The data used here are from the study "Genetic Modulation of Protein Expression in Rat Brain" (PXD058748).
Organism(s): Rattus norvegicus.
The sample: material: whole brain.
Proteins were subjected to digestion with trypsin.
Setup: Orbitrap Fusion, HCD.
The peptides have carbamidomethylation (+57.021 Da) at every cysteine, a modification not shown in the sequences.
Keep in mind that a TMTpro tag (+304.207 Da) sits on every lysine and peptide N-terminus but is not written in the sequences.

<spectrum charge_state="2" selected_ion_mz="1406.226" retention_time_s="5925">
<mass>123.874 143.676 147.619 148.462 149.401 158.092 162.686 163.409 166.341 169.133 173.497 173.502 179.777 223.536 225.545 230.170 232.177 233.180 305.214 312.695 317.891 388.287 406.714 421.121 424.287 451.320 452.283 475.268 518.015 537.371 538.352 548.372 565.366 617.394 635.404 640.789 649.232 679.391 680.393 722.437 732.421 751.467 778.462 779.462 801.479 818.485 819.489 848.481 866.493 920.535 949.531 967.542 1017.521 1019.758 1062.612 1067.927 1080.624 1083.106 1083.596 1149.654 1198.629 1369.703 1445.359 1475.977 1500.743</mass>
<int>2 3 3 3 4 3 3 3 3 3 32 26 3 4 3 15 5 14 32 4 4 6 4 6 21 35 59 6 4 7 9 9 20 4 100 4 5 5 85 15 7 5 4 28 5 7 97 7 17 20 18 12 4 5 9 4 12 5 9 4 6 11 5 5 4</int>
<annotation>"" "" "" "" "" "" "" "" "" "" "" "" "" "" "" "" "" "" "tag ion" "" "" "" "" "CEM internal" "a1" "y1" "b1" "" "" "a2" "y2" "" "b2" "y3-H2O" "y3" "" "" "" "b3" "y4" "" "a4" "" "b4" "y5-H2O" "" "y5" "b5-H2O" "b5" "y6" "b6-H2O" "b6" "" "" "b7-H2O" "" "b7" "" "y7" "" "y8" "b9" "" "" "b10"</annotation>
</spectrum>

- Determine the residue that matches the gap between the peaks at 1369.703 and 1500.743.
  The peaks are 131.040 apart, matching methionine (M) with residue mass 131.040.

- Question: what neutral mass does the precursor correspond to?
  A neutral mass of 2810.437 Da follows from (m/z − 1.00728) × 2.

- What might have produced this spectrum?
  FIDVSTLCEMLDYTPSPSK
Probability: 99%
Lower-ranked matches: none close